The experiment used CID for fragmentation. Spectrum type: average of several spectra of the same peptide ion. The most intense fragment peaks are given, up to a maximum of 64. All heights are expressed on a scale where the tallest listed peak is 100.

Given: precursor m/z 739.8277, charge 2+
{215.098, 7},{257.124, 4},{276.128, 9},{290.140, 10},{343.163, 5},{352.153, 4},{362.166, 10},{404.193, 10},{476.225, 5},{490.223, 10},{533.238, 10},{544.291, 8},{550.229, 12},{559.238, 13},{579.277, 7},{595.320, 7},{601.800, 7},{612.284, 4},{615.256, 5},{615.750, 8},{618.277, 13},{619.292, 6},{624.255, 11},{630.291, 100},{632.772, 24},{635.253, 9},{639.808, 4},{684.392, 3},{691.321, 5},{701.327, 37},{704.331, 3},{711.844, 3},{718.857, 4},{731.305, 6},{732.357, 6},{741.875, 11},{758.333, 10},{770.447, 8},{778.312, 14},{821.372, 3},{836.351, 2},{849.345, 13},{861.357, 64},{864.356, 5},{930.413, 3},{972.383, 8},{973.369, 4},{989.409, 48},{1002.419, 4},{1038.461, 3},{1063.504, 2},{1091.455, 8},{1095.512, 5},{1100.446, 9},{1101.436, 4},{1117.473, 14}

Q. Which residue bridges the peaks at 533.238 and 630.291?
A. The gap is 97.053, which matches proline (P), residue mass 97.053.

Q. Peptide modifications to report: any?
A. Yes. Modification(s): carbamidomethylation on C6.

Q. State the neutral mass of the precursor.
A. 1477.641 Da, i.e. (m/z − 1.00728) × 2.

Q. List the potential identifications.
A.
- DVFQQC(cam)APGWDR, very strong

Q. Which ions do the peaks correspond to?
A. y2 (290.140), y3 (476.225), y4 (533.238), y5 (630.291), y6 (701.327), y7 (861.357), y8 (989.409), y9 (1117.473), y9²⁺ (559.238), y10²⁺ (632.772), b2 (215.098), b3 (362.166), b4 (490.223), b5 (618.277), b6 (778.312), b7 (849.345), y5-H2O (612.284), y8-NH3 (972.383), y9-NH3 (1100.446), y9-H2O²⁺ (550.229), y10-NH3²⁺ (624.255), precursor-NH3²⁺ (731.305), internal-QQ (257.124), internal-FQ (276.128), internal-FQQ (404.193), y9-NH3 13C (1101.436)

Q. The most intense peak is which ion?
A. The peak at m/z 630.291 is the ion y5, which here means the last 5 residues (PGWDR), charge 1+.

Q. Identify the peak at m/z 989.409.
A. That's y8 at m/z 989.409, in other words the last 8 residues (QCAPGWDR), charge 1+.